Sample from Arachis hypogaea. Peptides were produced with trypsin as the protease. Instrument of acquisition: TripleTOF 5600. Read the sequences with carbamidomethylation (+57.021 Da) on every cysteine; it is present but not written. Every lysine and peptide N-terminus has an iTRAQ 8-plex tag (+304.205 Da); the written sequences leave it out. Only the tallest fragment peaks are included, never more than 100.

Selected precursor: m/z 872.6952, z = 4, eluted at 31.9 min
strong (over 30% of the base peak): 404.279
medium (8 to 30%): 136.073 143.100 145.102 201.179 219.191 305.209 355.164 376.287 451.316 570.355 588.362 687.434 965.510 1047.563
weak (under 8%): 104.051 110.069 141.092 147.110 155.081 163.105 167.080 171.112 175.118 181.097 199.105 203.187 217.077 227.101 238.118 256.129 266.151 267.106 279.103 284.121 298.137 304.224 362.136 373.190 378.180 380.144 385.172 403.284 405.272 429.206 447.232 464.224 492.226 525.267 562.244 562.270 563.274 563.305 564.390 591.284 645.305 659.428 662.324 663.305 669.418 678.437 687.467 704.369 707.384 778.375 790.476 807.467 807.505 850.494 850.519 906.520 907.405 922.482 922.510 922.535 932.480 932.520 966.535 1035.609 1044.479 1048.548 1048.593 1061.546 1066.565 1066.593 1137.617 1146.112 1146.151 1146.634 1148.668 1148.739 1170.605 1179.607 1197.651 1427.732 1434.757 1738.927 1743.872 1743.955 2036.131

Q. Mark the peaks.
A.
104.051 → M immonium
110.069 → H immonium
136.073 → Y immonium
238.118 → int PTG-18
256.129 → int PTG
284.121 → int GPE
298.137 → int PEA
305.209 → tag ion
376.287 → a1
380.144 → int YDT
385.172 → int TGPE
404.279 → b1
451.316 → y1
562.244 → int PSVYD
564.390 → y2
570.355 → b3-18
588.362 → b3
591.284 → int PQEHV
669.418 → b4-18
678.437 → y3
687.434 → b4
704.369 → int PQEHVI
790.476 → y4-17
850.494 → b5
922.510 → y5
965.510 → b6
1035.609 → y6
1048.548 → b7-18
1066.565 → b7
1137.617 → y18-17^2
1146.112 → y18^2
1148.668 → y7
1179.607 → b8-18
1738.927 → y12
2036.131 → y15

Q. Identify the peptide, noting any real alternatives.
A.
#1 VPSVYDTMPTGPEAPQEHVILDENIK, secure

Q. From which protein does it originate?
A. Prolyl endopeptidase (Ahy_B09g099617, A0A444XV98), residues 179 to 204; it is shared, with other genes numbering 2.